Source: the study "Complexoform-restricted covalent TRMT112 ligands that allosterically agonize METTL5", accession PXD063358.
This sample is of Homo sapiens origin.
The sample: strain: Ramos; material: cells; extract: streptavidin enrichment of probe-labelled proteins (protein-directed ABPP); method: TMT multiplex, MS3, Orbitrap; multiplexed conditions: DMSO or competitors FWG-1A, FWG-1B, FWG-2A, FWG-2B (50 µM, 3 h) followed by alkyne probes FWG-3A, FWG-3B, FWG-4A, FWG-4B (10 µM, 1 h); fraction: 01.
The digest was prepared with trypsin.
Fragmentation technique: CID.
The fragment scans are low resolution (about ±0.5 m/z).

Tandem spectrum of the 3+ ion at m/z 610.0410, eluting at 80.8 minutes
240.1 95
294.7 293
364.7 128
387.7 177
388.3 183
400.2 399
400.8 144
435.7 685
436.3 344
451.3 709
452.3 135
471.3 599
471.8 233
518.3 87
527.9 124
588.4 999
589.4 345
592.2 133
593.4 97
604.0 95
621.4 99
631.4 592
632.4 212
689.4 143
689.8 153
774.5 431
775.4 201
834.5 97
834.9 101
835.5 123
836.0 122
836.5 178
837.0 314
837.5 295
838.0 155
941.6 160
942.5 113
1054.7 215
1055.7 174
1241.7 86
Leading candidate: [TMTpro]-AAALPAAALWHK[TMTpro]
Conf.: 0.99
Mass error: -0.2 ppm | Intensity explained: 70% | Cleavages seen: 8 of 11 | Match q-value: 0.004 | Observed mass: 1827.101 Da | Order not fixed by the main ion series: A1-A3
Labelled peaks:
y2(2+)	294.7
b5(2+)	364.7
y3(2+)	387.7
b6(2+) or y8(3+)	400.2
b7(2+)	435.7
y1	451.3
y1 M+1	452.3
b8(2+)	471.3
b3	518.3
b9(2+)	527.9
y2	588.4
y2 M+1	589.4
parent-18(3+)	604.0
b4	631.4
b4 M+1	632.4
b11(2+)	689.8
y3	774.5
y3 M+1	775.4
b8	941.6
b8 M+1	942.5
b9	1054.7
b9 M+1	1055.7